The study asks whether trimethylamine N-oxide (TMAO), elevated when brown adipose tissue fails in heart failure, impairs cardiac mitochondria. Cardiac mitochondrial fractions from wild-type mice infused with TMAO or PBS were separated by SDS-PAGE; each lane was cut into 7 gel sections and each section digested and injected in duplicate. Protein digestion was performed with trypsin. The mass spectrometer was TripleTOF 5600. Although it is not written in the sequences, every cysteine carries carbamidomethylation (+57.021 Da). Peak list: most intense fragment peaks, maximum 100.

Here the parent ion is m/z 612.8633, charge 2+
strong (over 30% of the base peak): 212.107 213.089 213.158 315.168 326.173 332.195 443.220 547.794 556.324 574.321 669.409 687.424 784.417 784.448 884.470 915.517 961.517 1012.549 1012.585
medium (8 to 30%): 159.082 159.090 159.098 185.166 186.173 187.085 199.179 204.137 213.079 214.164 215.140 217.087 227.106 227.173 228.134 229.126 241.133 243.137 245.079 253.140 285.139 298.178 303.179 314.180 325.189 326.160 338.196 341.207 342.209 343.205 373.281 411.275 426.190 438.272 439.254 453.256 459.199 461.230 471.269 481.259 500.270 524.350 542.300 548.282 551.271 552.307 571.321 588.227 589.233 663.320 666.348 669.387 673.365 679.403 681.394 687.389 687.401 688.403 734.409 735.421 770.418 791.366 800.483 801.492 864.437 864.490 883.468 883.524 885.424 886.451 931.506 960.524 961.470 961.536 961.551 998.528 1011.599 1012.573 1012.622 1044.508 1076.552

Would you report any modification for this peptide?
No, none.

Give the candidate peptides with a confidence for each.
IVPDILLEQGK
Estimated confidence: 99%

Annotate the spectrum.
{"185.166": "a2", "204.137": "y2", "213.158": "b2", "315.168": "y3-NH3", "326.173": "int. PDI", "332.195": "y3", "439.254": "int. PDIL", "443.220": "y4-H2O", "461.230": "y4", "556.324": "y10^2", "574.321": "y5", "669.387": "y6-H2O", "687.401": "y6", "800.483": "y7", "801.492": "y7 iso1", "915.517": "y8", "1012.573": "y9"}

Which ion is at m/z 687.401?
Peak m/z 687.401 -> y6: the last 6 residues (LLEQGK), charge 1+.

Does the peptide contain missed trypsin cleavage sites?
None.